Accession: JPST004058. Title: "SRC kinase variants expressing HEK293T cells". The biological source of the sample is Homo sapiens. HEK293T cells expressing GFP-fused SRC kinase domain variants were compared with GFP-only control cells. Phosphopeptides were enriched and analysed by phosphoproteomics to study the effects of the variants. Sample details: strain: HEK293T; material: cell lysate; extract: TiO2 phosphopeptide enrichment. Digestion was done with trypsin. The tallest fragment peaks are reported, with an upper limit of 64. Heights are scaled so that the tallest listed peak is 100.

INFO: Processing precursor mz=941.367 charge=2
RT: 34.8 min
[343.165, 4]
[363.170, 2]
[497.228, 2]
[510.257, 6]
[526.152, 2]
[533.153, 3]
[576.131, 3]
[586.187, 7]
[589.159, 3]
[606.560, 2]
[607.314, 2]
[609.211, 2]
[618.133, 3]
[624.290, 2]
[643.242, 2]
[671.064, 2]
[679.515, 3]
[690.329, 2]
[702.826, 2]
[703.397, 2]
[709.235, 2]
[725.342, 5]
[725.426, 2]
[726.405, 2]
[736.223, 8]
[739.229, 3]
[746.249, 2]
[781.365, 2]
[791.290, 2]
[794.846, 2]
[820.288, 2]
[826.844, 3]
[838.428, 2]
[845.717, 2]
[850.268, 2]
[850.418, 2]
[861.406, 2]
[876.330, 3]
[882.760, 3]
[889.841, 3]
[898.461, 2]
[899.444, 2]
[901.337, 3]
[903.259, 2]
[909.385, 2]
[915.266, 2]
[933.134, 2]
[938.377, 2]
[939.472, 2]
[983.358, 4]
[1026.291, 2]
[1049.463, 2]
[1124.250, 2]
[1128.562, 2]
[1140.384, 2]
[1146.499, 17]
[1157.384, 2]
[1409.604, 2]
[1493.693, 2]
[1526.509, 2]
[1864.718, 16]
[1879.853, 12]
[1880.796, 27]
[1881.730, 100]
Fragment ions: 510.257 y(4), 624.290 y(5), 725.342 y(6), 838.428 y(7), 939.472 y(8), 826.844 y(12)^2, 343.165 b(3), 586.187 b(4), 1157.384 b(8), 1026.291 b(7)-18, 1140.384 b(8)-17, 1881.730 p
Plausible peptides:
* NDLY(ph)Y(ph)NTITNFSEK [highly likely]
Mods: phosphorylation on Y4 and phosphorylation on Y5
Intensity explained: 42%
Bond coverage: 8 of 13
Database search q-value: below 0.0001
From protein: Helicase-like transcription factor (HLTF, Q14527)
Protein positions: 268-281
Protein's organism: Homo sapiens
Precursor neutral mass: 1880.719 Da
Order not shown by the fragments: N1-D2, Y5-N6, F11-K14